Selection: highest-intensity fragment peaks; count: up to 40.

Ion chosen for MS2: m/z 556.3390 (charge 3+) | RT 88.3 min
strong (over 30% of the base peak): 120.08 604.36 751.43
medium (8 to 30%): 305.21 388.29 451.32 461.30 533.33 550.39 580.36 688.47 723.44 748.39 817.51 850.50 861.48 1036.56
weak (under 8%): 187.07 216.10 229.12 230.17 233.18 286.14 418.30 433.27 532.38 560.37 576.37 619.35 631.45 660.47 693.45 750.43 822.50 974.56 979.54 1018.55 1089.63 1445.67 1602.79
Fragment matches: 451.32 (y1), 580.36 (y2), 693.45 (y3), 433.27 (b1), 619.35 (b2), 748.39 (b3), 861.48 (b4), 974.56 (b5), 305.21 (tag ion)
Best candidate: [TMTpro]-QWELLLEK[TMTpro]
How sure: 0.99
Other possibilities: none close
Modifications: a TMTpro tag on the N-terminus and a TMTpro tag on K8 | Monoisotopic mass: 1665.9951 Da | Mass error: +0.0 ppm | Neutral mass: 1665.995 Da

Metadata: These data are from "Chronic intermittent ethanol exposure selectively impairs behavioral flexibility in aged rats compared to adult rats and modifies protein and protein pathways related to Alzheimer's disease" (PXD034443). Sample: Rattus norvegicus. The sample: material: hippocampus; time: aged (70 weeks old at start); tmt mix: ethanol gavage and water gavage rats; fraction: 9. Digested with trypsin. The instrument used was Q Exactive HF.